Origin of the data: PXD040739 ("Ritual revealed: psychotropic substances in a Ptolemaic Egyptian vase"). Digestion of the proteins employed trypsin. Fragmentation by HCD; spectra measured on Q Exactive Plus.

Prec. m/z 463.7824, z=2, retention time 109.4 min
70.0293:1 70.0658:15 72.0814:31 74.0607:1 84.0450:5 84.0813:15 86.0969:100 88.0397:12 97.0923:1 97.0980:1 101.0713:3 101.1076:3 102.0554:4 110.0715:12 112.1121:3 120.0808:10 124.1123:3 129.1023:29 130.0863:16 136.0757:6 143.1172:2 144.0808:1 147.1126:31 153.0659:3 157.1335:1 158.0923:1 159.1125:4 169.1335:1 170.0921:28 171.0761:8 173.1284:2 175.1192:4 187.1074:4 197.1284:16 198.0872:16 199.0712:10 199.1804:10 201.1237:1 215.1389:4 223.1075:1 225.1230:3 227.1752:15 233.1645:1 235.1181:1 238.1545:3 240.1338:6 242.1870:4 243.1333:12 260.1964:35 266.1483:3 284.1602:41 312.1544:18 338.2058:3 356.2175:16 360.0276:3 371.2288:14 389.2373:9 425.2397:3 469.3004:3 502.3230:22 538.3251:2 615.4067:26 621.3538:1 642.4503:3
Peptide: [-17.0265]-QSLILEIK (prob. 0.99)
Theoretical neutral mass: 925.5484 Da | Mass error: +2.0 ppm | Cleavages seen: 6 of 7
Explained peaks:
y1: 147.1126
y2: 260.1964
y3: 389.2373
y4: 502.3230
y5: 615.4067
b2: 199.0712
b3: 312.1544
b4: 425.2397
b5: 538.3251
y1-18: 129.1023
y1-17: 130.0863
y2-18: 242.1870
y3-18: 371.2288
a1: 84.0450
a2: 171.0761
a3: 284.1602
internal SL-28: 173.1284
internal LI-28: 199.1804
internal SL: 201.1237
internal LE-28: 215.1389
internal LE-18: 225.1230
internal LI: 227.1752
internal LE: 243.1333
internal ILE-18: 338.2058
internal ILE: 356.2175
internal LILE: 469.3004
imm K-17: 84.0813
imm L/I: 86.0969
imm Q: 101.0713
imm K: 101.1076
imm E: 102.0554